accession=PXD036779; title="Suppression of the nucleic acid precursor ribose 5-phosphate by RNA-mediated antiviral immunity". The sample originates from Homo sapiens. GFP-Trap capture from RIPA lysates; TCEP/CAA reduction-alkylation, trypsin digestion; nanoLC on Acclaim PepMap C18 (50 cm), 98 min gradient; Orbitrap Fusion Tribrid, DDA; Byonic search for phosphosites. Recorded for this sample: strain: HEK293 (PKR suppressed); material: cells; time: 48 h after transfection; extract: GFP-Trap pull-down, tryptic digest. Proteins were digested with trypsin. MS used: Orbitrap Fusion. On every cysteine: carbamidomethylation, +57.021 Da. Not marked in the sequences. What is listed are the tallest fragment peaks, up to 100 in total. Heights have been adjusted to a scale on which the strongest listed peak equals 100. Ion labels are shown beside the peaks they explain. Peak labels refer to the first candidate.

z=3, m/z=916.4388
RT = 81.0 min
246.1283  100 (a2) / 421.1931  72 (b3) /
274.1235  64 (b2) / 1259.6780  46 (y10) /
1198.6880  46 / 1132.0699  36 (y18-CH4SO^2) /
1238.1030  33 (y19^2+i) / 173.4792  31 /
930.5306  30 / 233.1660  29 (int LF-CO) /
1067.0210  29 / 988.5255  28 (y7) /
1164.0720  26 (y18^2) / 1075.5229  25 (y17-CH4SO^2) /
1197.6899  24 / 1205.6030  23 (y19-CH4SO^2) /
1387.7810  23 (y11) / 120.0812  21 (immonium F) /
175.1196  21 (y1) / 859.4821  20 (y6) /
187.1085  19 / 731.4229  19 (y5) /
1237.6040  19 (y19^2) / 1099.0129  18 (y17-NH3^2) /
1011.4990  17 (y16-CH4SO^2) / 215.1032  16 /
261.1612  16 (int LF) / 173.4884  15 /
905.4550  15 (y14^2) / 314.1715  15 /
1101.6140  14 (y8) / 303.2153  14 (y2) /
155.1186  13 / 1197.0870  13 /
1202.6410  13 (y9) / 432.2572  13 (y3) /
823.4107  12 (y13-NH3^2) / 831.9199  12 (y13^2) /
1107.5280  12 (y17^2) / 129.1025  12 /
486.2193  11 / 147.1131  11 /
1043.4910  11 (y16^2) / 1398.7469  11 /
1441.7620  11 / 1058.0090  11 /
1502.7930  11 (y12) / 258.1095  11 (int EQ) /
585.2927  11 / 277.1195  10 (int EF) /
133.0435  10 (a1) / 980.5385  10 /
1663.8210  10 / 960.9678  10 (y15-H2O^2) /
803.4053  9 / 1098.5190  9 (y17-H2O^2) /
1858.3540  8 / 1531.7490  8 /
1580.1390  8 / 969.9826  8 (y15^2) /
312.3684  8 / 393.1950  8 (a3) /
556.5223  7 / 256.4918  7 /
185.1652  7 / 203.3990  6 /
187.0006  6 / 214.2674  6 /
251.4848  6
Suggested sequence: CLFIQM[Oxidation]EFCDKGTLEQWIEKR (99%)
Formula: C121H187N31O36S3
Calculated mass: 2746.2917 Da
Precursor mass error: +1.0 ppm
Bonds covered: 18 of 20
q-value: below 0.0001
From protein: Interferon-induced, double-stranded RNA-activated protein kinase (EIF2AK2, P19525)
Location: 361-381
Organism: Homo sapiens